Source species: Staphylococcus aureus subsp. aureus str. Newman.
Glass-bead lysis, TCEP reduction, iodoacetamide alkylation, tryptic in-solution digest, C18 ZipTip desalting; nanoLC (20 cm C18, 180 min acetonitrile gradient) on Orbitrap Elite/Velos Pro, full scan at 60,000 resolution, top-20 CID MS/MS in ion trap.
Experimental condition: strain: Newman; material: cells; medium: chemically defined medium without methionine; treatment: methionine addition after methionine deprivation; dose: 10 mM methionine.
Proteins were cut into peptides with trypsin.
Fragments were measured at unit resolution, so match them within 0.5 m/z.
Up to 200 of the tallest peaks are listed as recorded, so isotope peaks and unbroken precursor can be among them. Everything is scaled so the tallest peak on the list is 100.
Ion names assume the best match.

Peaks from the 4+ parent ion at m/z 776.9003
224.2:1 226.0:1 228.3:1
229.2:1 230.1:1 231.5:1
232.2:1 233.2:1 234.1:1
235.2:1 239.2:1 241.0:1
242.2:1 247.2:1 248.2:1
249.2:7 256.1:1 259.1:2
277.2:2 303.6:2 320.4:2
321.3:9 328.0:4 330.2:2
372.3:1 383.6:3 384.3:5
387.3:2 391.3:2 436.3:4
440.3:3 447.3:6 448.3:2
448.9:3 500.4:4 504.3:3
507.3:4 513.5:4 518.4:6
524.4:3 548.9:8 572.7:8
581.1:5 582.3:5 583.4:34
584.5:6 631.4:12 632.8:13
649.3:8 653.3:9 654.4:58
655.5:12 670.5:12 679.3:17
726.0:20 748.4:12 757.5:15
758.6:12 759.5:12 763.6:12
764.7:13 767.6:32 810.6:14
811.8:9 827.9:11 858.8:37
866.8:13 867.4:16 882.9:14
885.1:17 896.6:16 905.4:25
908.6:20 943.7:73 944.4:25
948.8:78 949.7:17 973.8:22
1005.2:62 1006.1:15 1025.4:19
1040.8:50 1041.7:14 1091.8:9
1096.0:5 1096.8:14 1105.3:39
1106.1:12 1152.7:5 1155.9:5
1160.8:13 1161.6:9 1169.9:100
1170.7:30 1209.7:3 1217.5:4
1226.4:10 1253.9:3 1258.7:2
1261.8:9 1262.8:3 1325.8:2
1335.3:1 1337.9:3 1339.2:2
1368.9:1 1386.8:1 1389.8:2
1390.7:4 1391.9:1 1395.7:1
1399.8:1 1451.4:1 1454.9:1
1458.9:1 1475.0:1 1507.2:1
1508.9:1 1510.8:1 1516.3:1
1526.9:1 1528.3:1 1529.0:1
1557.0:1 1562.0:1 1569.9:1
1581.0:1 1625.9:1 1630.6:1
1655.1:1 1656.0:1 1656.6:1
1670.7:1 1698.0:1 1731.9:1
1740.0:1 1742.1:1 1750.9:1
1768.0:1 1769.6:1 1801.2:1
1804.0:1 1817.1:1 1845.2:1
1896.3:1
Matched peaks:
y2 +R[+10.0083]K[+8.0142]	321.3
y3 +D	436.3
y4 +F	583.4
y5 +A	654.4
y5²⁺	328.0
y6 +I	767.6
y6²⁺	384.3
y7 +E	896.6
y7²⁺	448.9
y8²⁺ +E	513.5
y9²⁺ +A	548.9
y10 +L	1209.7
y11 +Q	1337.9
y12²⁺ +L	726.0
y14²⁺ +HQ	858.8
y14³⁺	572.7
y16³⁺ +TQ	649.3
y23³⁺	943.7
b4	507.3
b8²⁺	524.4
b9²⁺ +I	581.1
b10²⁺ +T	631.4
b11 +Q	1389.8
b13²⁺ +HQ	827.9
b14 +L	1768.0
b15²⁺ +Q	948.8
b15³⁺	632.8
b16²⁺ +L	1005.2
b16³⁺	670.5
b17²⁺ +A	1040.8
b18²⁺ +E	1105.3
b19²⁺ +E	1169.9
b20²⁺ +I	1226.4
b2-H2O	259.1
a2	249.2
y22³⁺ or a7	905.4
b18-NH3²⁺ or y9	1096.8
b19-H2O²⁺ or b9	1160.8
b21²⁺ or b10	1261.8
y4 isotope	584.5
y5 isotope	655.5
Sequences that fit:
1. YIDDR[+10.0083]PYNITQHQLQLAEEIAFDR[+10.0083]K[+8.0142], probability 0.99
PTMs: a heavy SILAC label on R5, a heavy SILAC label on R24 and a heavy SILAC label on K25; Precursor mass error: -0.0 ppm; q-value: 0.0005; Protein: Purine nucleoside phosphorylase SAV1187 (SAV1187, Q99US8); Residues: 46-70; Protein's organism: Staphylococcus aureus; Neutral mass: 3103.572 Da